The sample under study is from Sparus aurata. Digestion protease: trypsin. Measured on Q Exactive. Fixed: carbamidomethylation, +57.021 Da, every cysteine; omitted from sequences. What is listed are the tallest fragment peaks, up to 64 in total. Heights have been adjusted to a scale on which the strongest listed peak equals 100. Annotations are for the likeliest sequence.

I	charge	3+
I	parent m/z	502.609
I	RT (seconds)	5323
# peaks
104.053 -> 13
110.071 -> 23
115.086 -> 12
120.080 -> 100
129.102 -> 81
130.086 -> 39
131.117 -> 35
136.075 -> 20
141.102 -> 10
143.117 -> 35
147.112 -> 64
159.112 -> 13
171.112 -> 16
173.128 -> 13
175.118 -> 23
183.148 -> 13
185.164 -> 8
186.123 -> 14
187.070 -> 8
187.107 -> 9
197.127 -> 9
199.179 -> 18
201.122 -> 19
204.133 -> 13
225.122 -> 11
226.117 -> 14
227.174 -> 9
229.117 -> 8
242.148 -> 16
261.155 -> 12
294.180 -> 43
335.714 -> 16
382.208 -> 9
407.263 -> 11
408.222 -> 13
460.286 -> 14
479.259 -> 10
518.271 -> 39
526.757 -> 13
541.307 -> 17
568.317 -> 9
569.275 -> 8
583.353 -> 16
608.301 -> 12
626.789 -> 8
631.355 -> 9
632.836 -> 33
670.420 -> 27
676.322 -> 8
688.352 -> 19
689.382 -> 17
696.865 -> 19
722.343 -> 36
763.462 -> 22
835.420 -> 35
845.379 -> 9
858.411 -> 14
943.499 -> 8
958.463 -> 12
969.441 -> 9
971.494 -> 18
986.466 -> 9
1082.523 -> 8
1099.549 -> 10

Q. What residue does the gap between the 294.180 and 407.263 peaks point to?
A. Observed difference: 113.083. Matching residue: leucine or isoleucine (L/I). Residue mass: 113.084.

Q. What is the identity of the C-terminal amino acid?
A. It is lysine (K).

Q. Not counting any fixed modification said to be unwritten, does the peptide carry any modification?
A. No, none.

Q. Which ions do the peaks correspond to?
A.
- 147.112: y1 +K
- 294.180: y2 +F
- 407.263: y3 +L
- 204.133: y3++
- 568.317: y9++
- 632.836: y10++ +E
- 696.865: y11++ +Q
- 242.148: b2 +LQ
- 986.466: b8
- 1099.549: b9 +L
- 129.102: y1-H2O
- 130.086: y1-NH3
- 688.352: y11-NH3++
- 225.122: b2-NH3
- 969.441: b8-NH3
- 1082.523: b9-NH3
- 120.080: imm(F)

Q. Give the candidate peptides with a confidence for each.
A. LQEACRDILLFK (0.99)

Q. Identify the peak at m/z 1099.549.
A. The ion b9 gives the peak at m/z 1099.549; it corresponds to the first 9 residues (LQEACRDIL), charge 1+.

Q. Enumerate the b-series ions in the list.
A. b2, b8 and b9.

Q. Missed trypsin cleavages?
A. The number of missed sites is 1: after R6.